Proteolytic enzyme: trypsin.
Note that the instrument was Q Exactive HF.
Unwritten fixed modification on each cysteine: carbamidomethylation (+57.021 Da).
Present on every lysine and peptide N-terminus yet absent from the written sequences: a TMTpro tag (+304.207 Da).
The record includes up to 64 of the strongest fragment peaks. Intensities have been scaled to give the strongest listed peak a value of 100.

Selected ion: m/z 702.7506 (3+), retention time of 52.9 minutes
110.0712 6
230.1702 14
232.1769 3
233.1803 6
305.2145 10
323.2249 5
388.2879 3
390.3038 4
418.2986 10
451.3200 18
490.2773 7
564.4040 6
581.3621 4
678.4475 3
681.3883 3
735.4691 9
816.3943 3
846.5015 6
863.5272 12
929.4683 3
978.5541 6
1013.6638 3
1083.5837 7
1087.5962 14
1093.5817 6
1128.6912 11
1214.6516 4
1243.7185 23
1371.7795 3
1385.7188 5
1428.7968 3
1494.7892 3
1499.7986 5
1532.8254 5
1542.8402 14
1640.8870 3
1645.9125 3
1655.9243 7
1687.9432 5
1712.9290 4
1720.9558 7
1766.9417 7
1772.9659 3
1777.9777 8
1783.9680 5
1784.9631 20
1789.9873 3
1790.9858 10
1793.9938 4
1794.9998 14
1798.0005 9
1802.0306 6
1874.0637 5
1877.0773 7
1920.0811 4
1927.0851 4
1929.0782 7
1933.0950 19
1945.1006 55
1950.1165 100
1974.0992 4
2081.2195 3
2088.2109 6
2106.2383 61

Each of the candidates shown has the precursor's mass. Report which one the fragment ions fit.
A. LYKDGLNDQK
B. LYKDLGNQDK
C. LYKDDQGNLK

LYKDDQGNLK (C). Matched b and y ions per candidate: 8 for A, 8 for B and 16 for C.

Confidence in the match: near certain
Fragment ions: 305.2145 [intact tag]; 390.3038 [a1]; 418.2986 [b1]; 451.3200 [y1]; 564.4040 [y2]; 581.3621 [b2]; 678.4475 [y3]; 735.4691 [y4]; 846.5015 [y5-NH3]; 863.5272 [y5]; 978.5541 [y6]; 1013.6638 [b3]; 1093.5817 [y7]; 1128.6912 [b4]; 1243.7185 [b5]; 1371.7795 [b6]; 1428.7968 [b7]; 1542.8402 [b8]; 1655.9243 [b9]; 2106.2383 [prec]